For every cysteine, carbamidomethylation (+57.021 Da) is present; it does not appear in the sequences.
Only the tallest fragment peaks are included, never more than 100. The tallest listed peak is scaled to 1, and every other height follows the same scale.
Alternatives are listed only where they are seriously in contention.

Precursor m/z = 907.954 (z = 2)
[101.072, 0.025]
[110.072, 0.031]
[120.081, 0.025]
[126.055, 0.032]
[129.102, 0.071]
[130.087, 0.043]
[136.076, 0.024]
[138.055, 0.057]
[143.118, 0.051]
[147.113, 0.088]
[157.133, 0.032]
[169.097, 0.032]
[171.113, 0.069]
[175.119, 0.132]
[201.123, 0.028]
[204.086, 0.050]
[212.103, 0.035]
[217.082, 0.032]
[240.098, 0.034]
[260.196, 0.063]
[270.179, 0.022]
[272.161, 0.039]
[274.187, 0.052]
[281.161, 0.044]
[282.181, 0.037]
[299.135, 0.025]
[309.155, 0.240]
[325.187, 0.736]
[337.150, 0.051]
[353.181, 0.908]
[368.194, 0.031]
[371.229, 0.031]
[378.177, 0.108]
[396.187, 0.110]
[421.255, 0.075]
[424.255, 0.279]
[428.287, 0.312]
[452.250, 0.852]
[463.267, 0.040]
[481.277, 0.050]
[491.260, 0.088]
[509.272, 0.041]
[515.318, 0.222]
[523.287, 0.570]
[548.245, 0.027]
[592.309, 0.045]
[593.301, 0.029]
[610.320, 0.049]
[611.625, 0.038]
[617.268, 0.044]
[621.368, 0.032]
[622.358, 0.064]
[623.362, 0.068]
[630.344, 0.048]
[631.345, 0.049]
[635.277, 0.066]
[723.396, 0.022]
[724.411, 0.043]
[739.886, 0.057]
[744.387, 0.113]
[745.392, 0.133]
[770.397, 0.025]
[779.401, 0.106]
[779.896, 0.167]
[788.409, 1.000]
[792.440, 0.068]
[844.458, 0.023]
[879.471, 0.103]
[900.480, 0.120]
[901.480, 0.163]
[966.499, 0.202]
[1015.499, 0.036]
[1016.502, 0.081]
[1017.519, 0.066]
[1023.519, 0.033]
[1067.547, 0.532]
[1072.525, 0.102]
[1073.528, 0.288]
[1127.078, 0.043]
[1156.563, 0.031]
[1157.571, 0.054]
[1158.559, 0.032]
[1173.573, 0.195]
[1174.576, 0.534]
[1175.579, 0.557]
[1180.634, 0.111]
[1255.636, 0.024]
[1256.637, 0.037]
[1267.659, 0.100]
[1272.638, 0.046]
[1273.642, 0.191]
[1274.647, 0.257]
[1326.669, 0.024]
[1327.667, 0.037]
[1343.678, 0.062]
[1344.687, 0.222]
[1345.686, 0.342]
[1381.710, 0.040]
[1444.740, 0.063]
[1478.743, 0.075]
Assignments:
* 175.119 = y1 +R
* 274.187 = y2 +V
* 421.255 = y3 +F
* 621.368 = y5 +SL
* 792.440 = y7 +GN
* 879.471 = y8 +S
* 966.499 = y9 +S
* 1067.547 = y10 +T
* 1180.634 = y11 +I
* 1267.659 = y12 +S
* 1381.710 = y13 +N
* 1478.743 = y14 +P
* 739.886 = y14²⁺
* 788.409 = y15²⁺ +P
* 240.098 = b2 +[Gln->pyro-Glu]-QQ
* 337.150 = b3 +P
* 548.245 = b5 +PN
* 635.277 = b6 +S
* 779.401 = y15-H2O²⁺
* 779.896 = y15-NH3²⁺
* 617.268 = b6-H2O
* 212.103 = a2
* 309.155 = a3
* 299.135 = PNS internal
* 396.187 = PPNS internal
* 509.272 = PPNSI internal
* 610.320 = PPNSIT internal
* 101.072 = imm. Q
* 120.081 = imm. F
What it could be:
1. [Gln->pyro-Glu]-QQPPNSITSSGNSLFVR (confident, 99%)
Mods: cyclisation to pyroglutamate on the N-terminus | Bond coverage: 13 of 16 | Taxon: Mus musculus | Observed mass: 1813.893 Da

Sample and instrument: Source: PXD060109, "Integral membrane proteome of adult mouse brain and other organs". Source organism: Mus musculus. Sample details: genotype: wild type; material: kidney; extract: integral membrane fraction (carbonate-extracted); time: adult. Protease: trypsin.